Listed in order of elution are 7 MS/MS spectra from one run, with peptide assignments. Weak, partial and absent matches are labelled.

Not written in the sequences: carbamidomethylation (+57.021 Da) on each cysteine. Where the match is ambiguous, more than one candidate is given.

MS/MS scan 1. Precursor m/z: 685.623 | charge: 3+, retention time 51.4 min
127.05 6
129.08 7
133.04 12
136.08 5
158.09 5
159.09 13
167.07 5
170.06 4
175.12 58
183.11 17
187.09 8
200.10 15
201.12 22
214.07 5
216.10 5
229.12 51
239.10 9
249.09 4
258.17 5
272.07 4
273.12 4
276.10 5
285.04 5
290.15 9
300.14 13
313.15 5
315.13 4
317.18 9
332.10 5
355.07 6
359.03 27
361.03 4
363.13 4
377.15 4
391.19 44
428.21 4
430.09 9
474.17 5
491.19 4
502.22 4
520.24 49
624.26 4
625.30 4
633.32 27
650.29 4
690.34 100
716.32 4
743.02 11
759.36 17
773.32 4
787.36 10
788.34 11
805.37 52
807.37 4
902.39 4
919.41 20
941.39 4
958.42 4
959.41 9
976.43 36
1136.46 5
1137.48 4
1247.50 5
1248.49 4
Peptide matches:
* LDAQNTM[Oxidation]QCGNN[Deamidated]GLETDR isolated at M+1 (fairly high)
Formula: C78H128N26O35S2
Backbone bonds with an ion: 12 of 17
Explained peaks:
- 690.34: y6
- 175.12: y1
- 805.37: y7
- 229.12: b2
- 520.24: y4
- 391.19: y3
- 976.43: y9
- 633.32: y5
- 919.41: y8
- 200.10: int(AQ)
- 133.04: imm(C(cam))
- 788.34: y7-NH3
- 787.36: y7-H2O
- 290.15: y2
- 959.41: y9-NH3
- 1136.46: y10
- 276.10: int(M[Oxidation]Q)
- 1247.50: y11-NH3
- 332.10: int(CGN)
- 216.10: int(NT)
- 158.09: y1-NH3
- 625.30: b6-H2O
- 902.39: y8-NH3
- 249.09: int(TM[Oxidation])
- 428.21: b4
- 491.19: int(QNTM[Oxidation])
- 502.22: y4-H2O
- 958.42: y9-H2O
- 377.15: int(TM[Oxidation]Q)
- 363.13: int(NTM[Oxidation])
- 315.13: int(DAQ)
- 273.12: y2-NH3

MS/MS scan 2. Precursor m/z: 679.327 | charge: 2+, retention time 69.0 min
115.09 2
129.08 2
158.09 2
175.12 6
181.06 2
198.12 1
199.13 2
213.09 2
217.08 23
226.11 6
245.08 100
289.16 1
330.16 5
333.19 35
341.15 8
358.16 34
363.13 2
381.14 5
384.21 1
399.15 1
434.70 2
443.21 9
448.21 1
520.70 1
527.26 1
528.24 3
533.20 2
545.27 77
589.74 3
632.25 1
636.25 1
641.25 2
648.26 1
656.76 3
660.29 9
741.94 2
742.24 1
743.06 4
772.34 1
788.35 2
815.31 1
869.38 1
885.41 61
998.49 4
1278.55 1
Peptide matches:
* DELLPQDPDTGR isolated at M+2 (high)
Formula: C56H90N16O23
Backbone bonds with an ion: 9 of 11
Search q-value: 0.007
Explained peaks:
- 245.08: b2
- 545.27: y5
- 885.41: y8
- 333.19: y3
- 358.16: b3
- 217.08: a2
- 443.21: y8^2
- 660.29: y6
- 341.15: int(PQD)
- 175.12: y1
- 330.16: a3
- 998.49: y9
- 788.35: y7
- 434.70: y8-NH3^2
- 158.09: y1-NH3
- 213.09: int(DP)
- 527.26: y5-H2O
- 448.21: y4

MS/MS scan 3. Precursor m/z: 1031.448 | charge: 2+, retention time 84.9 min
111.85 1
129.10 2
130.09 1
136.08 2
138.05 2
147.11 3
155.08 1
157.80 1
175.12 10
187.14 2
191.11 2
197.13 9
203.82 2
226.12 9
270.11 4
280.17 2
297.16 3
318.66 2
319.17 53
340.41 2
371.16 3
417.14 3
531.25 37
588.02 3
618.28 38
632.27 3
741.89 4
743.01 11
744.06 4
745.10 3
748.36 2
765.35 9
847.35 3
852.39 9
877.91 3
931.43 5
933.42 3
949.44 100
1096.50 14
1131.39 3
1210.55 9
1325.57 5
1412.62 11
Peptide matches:
* LTEGTM[Oxidation]SDNFPSFSPDGSR isolated at M+1 (high)
Formula: C86H129N23O34S
Backbone bonds with an ion: 11 of 18
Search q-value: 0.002
Explained peaks:
- 949.44: y9
- 319.17: y3
- 618.28: y6
- 531.25: y5
- 1096.50: y10
- 1412.62: y13
- 175.12: y1
- 197.13: b2-H2O
- 852.39: y8
- 765.35: y7
- 1210.55: y11
- 931.43: y9-H2O
- 1325.57: y12
- 270.11: int(PDG)
- 187.14: a2

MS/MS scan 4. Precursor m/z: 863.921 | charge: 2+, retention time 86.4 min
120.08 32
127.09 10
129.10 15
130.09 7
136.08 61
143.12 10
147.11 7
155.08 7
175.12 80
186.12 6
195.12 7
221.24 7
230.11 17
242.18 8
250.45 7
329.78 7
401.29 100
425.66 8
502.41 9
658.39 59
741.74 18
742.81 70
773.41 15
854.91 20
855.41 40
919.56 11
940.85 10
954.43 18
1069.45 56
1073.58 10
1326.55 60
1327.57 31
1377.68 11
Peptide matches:
* AGDFQLGKDDAADLIR and a sodium ion in place of a proton (+21.982 Da), position not fixed by the fragments (low)
Explained peaks:
- 401.29: y3
- 175.12: y1
- 1326.55: b13
- 658.39: y6
- 1069.45: b10
- 855.41: precursor-NH3^2
- 120.08: imm(F)
- 854.91: precursor-H2O^2
- 954.43: b9
- 773.41: y7
- 186.12: int(GK)

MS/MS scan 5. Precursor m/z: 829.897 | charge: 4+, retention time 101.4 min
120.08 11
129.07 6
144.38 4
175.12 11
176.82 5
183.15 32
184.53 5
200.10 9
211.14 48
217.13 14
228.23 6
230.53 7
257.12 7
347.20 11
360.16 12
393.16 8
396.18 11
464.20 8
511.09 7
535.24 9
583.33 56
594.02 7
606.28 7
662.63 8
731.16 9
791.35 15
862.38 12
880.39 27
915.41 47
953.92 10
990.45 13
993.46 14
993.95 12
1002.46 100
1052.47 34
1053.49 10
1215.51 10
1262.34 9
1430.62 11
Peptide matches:
* [Carbamyl]-AAFMAAQGAQPLIPFDTLNTYHGCDHVATR (fairly high)
Formula: C145H218N42O44S2
Backbone bonds with an ion: 15 of 29
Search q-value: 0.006
Explained peaks:
- 1002.46: y17^2
- 583.33: y5
- 211.14: int(PL)
- 915.41: y8
- 1052.47: y9
- 183.15: int(PL-CO)
- 880.39: y15^2
- 791.35: b8
- 993.46: y17-H2O^2
- 990.45: b10
- 993.95: y17-NH3^2
- 862.38: b9
- 360.16: int(PFD)
- 120.08: imm(F)
- 347.20: y3
- 175.12: y1
- 1430.62: y12
- 953.92: y16^2
- 200.10: int(AQ)
- 535.24: b5
- 464.20: b4
- 606.28: b6
- 257.12: int(AQG)
- 129.07: int(GA)

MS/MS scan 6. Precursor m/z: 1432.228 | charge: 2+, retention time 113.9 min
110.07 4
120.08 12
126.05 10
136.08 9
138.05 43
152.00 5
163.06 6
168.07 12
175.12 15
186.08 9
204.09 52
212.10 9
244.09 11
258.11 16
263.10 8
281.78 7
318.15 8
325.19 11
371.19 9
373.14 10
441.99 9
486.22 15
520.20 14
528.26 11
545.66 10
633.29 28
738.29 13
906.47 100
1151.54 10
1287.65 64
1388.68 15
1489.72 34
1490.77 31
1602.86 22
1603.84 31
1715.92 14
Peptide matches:
* FDQELVDAEVIITTPFHPGYLTAER isolated at M+2 (fairly high)
Formula: C131H197N31O41
Backbone bonds with an ion: 9 of 24
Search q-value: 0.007
Protein: Formate dehydrogenase (CKM354_000072900, A0A9P3FB95)
Explained peaks:
- 906.47: y8
- 1287.65: y11
- 1489.72: y13
- 633.29: b5
- 258.11: int(QE)
- 486.22: int(DQEL)
- 1388.68: y12
- 175.12: y1
- 1715.92: y15
- 520.20: b4
- 120.08: imm(F)
- 244.09: int(DQ)
- 373.14: int(DQE)
- 371.19: int(QEL)
- 136.08: imm(Y)
- 318.15: int(PGY)
- 263.10: b2
- 110.07: imm(H)

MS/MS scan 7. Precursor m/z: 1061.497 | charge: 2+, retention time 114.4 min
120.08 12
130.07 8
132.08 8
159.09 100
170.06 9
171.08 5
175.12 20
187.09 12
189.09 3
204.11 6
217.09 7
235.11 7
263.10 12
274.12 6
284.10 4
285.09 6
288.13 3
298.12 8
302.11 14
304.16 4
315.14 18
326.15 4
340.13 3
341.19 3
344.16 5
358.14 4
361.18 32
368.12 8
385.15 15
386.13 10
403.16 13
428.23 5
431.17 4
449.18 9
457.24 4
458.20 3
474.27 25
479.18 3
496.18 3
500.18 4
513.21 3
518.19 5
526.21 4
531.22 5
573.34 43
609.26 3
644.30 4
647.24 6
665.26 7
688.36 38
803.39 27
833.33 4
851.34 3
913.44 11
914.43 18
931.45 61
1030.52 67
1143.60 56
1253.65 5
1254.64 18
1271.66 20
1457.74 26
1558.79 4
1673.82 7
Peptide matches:
* FDWN[Deamidated]TWQLVQDDVLGER (high)
Formula: C96H136N24O31
Backbone bonds with an ion: 15 of 16
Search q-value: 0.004
Explained peaks:
- 159.09: imm(W)
- 1030.52: y9
- 931.45: y8
- 1143.60: y10
- 573.34: y5
- 688.36: y6
- 361.18: y3
- 803.39: y7
- 1457.74: y12
- 474.27: y4
- 175.12: y1
- 1271.66: y11
- 914.43: y8-NH3
- 1254.64: y11-NH3
- 385.15: int(WN[Deamidated]T-H2O)
- 302.11: int(DW)
- 403.16: int(WN[Deamidated]T)
- 120.08: imm(F)
- 263.10: b2
- 913.44: y8-H2O
- 449.18: b3
- 1673.82: y14
- 665.26: b5
- 235.11: a2
- 647.24: b5-H2O
- 274.12: int(DW-CO)
- 428.23: int(WQL)
- 1253.65: y11-H2O
- 531.22: int(N[Deamidated]TWQ)
- 518.19: int(DWN[Deamidated]T)
- 344.16: y3-NH3
- 1558.79: y13
- 457.24: y4-NH3
- 304.16: y2
- 431.17: b3-H2O
- 833.33: b6-H2O
- 288.13: int(TW)
- 851.34: b6

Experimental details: Taxon: Cercospora armoraciae. This study characterises the proteins in droplet exudate produced by the horseradish leaf spot pathogen Cercospora armoraciae grown on potato dextrose agar, to explore the exudate's possible role in virulence. A single pooled exudate sample was analysed by shotgun proteomics, with no comparison groups. Sample conditions: material: hyphal exudate droplets; medium: potato dextrose agar; time: 20 days growth. Digested with trypsin. Instrument: Orbitrap Fusion Lumos.